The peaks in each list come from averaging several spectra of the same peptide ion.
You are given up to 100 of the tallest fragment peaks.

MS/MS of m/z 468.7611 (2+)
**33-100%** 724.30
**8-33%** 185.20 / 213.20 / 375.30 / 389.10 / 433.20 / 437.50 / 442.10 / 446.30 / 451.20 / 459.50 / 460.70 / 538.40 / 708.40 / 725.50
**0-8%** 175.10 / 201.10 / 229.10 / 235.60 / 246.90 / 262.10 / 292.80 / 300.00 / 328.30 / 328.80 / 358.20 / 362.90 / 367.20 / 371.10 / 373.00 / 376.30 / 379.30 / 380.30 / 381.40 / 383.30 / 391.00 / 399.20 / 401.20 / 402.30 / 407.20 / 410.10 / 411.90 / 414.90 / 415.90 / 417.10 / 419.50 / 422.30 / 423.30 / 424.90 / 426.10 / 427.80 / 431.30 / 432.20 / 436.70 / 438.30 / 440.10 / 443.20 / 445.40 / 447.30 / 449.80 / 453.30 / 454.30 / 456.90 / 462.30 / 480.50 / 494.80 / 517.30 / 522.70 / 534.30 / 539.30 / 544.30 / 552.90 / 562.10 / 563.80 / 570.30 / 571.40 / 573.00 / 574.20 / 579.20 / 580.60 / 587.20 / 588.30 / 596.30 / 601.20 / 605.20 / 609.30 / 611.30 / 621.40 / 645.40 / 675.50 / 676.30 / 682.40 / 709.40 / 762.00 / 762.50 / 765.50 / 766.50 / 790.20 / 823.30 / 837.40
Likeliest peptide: LVDAYISR
Assignment confidence: 99%
Modifications: none
Share of listed intensity explained: 39%
Cleavages seen: 6 of 7
Protein's organism: Schizosaccharomyces pombe
Order not fixed by the main ion series: L1-V2
Marked peaks:
a2	185.20
b2	213.20
y2	262.10
b3	328.30
y3	375.30
y3 iso1	376.30
b4	399.20
prec-H2O++	459.50
y4	538.40
y4 iso1	539.30
b5-H2O	544.30
y5	609.30
b6	675.50
y6	724.30
b7	762.50

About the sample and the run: Taxonomy: Schizosaccharomyces pombe. For these spectra the fragmentation method was CID. Fragment m/z values are accurate only to about 0.5.